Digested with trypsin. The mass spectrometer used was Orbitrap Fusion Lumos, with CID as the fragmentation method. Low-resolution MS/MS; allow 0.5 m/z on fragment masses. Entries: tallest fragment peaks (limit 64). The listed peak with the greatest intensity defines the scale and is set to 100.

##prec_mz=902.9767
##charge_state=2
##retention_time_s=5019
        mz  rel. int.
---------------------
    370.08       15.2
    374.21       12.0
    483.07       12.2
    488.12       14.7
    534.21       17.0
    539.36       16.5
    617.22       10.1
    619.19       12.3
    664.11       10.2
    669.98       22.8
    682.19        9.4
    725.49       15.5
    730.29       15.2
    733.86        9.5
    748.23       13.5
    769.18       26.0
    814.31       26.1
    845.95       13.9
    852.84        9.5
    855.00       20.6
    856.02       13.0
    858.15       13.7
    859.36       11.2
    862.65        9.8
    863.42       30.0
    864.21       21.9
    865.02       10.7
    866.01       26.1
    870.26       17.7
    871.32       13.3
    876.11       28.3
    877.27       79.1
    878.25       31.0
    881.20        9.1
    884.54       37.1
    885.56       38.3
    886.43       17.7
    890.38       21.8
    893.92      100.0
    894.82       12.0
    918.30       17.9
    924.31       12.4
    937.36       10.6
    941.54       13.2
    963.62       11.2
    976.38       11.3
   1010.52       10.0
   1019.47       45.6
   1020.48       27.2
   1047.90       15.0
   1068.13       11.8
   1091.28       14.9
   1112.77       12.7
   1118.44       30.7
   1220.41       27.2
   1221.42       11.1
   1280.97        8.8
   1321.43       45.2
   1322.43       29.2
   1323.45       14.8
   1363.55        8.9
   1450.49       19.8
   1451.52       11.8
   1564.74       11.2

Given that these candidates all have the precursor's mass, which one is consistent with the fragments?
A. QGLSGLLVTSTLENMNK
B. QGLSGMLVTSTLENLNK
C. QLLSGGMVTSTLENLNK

C; QLLSGGMVTSTLENLNK.

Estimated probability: 99%
Peak assignments:
  374.21 y3 +LNK
  488.12 y4 +N
  617.22 y5 +E
  730.29 y6 +L
  918.30 y8 +ST
  1019.47 y9 +T
  1118.44 y10 +V
  1363.55 y13 +GGM
  682.19 y13^2
  1450.49 y14 +S
  814.31 y7-NH3
  769.18 b8-NH3
  870.26 b9-NH3
  893.92 parent-H2O^2
  1020.48 y9+i
  1451.52 y14+i